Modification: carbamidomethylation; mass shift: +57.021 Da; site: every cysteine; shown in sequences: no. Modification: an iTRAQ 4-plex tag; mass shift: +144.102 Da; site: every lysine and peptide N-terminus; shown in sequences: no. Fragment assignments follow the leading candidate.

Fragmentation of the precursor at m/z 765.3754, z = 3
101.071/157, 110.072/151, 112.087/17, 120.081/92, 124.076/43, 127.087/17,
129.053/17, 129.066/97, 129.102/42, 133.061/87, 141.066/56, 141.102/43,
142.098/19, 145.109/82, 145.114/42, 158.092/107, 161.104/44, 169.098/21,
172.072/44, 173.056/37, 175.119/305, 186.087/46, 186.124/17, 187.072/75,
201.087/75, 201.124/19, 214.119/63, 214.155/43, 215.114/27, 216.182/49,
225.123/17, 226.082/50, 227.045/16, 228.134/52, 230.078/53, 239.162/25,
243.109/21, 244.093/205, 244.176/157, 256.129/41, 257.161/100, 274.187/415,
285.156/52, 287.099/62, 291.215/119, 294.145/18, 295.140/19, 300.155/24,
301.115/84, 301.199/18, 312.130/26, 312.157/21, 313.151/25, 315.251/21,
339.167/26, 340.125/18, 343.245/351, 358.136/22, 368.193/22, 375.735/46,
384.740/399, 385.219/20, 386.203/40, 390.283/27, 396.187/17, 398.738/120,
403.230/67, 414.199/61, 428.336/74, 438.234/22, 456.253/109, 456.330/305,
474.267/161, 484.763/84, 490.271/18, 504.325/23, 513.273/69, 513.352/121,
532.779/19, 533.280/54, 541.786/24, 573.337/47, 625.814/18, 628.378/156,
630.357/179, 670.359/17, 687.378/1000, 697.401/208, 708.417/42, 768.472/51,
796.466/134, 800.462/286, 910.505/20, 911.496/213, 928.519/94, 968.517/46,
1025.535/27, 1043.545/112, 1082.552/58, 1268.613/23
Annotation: [(175.119, "y1"), (274.187, "y2"), (403.230, "y3"), (474.267, "y4"), (573.337, "y5"), (630.357, "y6"), (687.378, "y7"), (800.462, "y8"), (928.519, "y9"), (1043.545, "y10"), (244.176, "b1"), (343.245, "b2"), (456.330, "b3"), (513.352, "b4"), (628.378, "b5"), (158.092, "y1-NH3"), (257.161, "y2-NH3"), (385.219, "y3-H2O"), (386.203, "y3-NH3"), (456.253, "y4-H2O"), (910.505, "y9-H2O"), (513.273, "y10-H2O^2"), (697.401, "b6-H3PO4"), (796.466, "b7-H3PO4"), (911.496, "b8-H3PO4"), (968.517, "b9-H3PO4"), (1025.535, "b10-H3PO4"), (1082.552, "b11-H3PO4"), (1268.613, "b13-H3PO4"), (216.182, "a1"), (315.251, "a2"), (428.336, "a3"), (129.066, "internal-GA"), (172.072, "internal-GGG"), (173.056, "internal-GD"), (186.087, "internal-GGA"), (187.072, "internal-AD"), (201.087, "internal-AE"), (214.119, "internal-GGV"), (228.134, "internal-LGG"), (230.078, "internal-DGG"), (243.109, "internal-GGGA"), (244.093, "internal-DQ"), (285.156, "internal-GGVA"), (287.099, "internal-DGGG"), (300.155, "internal-VAE"), (301.115, "internal-GGAD"), (414.199, "internal-DQLG"), (101.071, "Q immonium"), (112.087, "R-NH3 immonium"), (145.109, "tag ion")]
Top hit: VVLGDS(+79.97)VDGGGADQLGGVAEVR
Conf.: 0.99
Alternative assignments: n/a
Formula: C90[13C]3H157N27[15N]O37P | Calculated monoisotopic mass: 2293.1073 Da | Precursor mass error: -1.3 ppm | Explained intensity: 74% | Bonds covered: 15 of 21 | Protein: Guided entry of tail-anchored proteins factor CAMLG (Camlg, P49070) | Location: 83-104 | Organism: Mus musculus | Order taken from the database: S6-A12

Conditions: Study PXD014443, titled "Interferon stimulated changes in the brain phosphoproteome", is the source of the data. Taxonomy: Mus musculus. Sample details: material: primary astrocytes; extract: singly phosphorylated peptides; fraction: 2. Digested with trypsin. The spectra were recorded on Q Exactive.